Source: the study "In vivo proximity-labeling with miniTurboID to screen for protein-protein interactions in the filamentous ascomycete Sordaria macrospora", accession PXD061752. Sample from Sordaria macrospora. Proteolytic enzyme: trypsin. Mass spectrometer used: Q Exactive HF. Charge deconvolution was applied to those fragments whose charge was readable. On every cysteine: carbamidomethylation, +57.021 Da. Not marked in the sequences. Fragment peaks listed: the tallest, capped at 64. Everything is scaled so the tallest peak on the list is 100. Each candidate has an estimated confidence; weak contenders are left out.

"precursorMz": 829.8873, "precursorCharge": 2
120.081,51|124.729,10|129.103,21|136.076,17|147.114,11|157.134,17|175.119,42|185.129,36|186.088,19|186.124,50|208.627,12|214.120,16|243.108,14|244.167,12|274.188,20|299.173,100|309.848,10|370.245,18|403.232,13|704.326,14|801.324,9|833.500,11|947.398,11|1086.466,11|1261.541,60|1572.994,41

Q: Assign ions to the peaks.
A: 157.134 a(2), 175.119 y(1), 185.129 b(2), 186.088 int. AN, 186.124 int. NV-28, 214.120 int. NV, 274.188 y(2), 299.173 b(3), 403.232 y(3), 704.326 y(5), 1261.541 y(10)

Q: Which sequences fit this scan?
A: LANVGQEENWDEVR
Certainty: 0.90
Next best: none

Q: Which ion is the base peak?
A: You are looking at b(3) at m/z 299.173, which corresponds to the first 3 residues (LAN), charge 1+.